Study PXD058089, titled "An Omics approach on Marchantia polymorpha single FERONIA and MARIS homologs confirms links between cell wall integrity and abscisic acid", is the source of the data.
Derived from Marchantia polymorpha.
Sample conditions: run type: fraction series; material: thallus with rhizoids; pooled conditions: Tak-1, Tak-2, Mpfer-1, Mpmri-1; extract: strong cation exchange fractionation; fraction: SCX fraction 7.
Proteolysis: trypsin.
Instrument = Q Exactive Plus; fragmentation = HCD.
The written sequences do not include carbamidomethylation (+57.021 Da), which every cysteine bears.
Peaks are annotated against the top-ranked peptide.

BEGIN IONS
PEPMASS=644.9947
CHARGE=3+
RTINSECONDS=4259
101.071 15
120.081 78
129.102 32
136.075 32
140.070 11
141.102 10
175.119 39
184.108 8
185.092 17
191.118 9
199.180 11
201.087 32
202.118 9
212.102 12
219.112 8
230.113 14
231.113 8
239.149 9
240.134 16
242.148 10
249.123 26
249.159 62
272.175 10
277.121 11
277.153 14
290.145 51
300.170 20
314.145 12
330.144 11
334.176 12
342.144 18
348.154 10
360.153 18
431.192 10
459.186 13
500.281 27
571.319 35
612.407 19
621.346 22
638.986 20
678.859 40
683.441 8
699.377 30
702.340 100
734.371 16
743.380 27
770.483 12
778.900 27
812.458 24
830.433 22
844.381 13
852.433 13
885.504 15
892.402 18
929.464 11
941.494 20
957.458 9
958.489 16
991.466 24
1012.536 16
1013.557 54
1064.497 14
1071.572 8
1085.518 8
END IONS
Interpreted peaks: [(702.340, "y6"), (120.081, "Imm-F"), (290.145, "y2"), (678.859, "y12²⁺"), (175.119, "y1"), (201.087, "internal AE"), (778.900, "y14²⁺"), (743.380, "y13²⁺"), (249.123, "internal TF"), (621.346, "y11²⁺"), (830.433, "y7"), (638.986, "prec-H2O³⁺"), (360.153, "b3-NH3"), (185.092, "internal PS"), (734.371, "y13-H2O²⁺"), (958.489, "y8"), (101.071, "a1"), (230.113, "b2"), (844.381, "b8-H2O"), (852.433, "y15²⁺"), (212.102, "b2-H2O"), (330.144, "internal FAE-H2O"), (242.148, "internal LQ"), (348.154, "internal FAE"), (431.192, "b4-NH3"), (202.118, "a2"), (957.458, "b9-H2O"), (191.118, "internal FA-CO"), (1085.518, "b10-H2O"), (231.113, "internal TF-H2O"), (219.112, "internal FA"), (1071.572, "y9")]
Plausible peptides: {"QTFAEN(+0.98)GLLQKPSLDDR": 0.99}
Formula: C83H133N23O30; Monoisotopic mass: 1931.9589 Da; Error: +1.8 ppm; Explained intensity: 53%; Bonds covered: 11 of 16; Taxon: Marchantia polymorpha; Measured neutral mass: 1931.962 Da; Stretches of unproven order: Q1-T2, G7-L8, P12-D15